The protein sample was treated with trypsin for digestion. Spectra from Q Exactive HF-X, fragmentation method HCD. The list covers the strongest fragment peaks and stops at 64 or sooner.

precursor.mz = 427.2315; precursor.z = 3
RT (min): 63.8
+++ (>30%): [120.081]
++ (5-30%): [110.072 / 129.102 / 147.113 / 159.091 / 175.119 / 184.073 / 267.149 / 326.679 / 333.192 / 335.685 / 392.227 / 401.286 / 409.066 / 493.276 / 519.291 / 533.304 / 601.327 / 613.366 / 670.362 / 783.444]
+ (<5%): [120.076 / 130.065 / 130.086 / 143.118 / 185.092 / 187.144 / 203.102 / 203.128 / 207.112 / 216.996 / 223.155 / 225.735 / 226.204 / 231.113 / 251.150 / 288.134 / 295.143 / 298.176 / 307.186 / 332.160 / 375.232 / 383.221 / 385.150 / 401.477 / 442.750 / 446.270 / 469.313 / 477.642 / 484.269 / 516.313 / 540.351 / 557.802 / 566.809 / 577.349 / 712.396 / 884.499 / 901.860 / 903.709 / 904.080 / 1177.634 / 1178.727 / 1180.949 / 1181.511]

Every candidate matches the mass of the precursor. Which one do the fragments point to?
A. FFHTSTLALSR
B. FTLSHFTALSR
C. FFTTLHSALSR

C = FFTTLHSALSR.

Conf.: almost certain, 99%
Matched peaks: 120.081: imm(F) | 533.304: y5 | 267.149: a2 | 335.685: y6^2 | 670.362: y6 | 110.072: imm(H) | 493.276: y9^2 | 392.227: y7^2 | 175.119: y1 | 783.444: y7 | 326.679: y6-H2O^2 | 446.270: y4 | 442.750: y8^2 | 251.150: internal LH | 185.092: internal TT-H2O | 203.102: internal TT | 484.269: y9-H2O^2 | 295.143: b2 | 383.221: y7-H2O^2 | 375.232: y3 | 566.809: y10^2 | 884.499: y8 | 223.155: internal LH-CO | 557.802: y10-H2O^2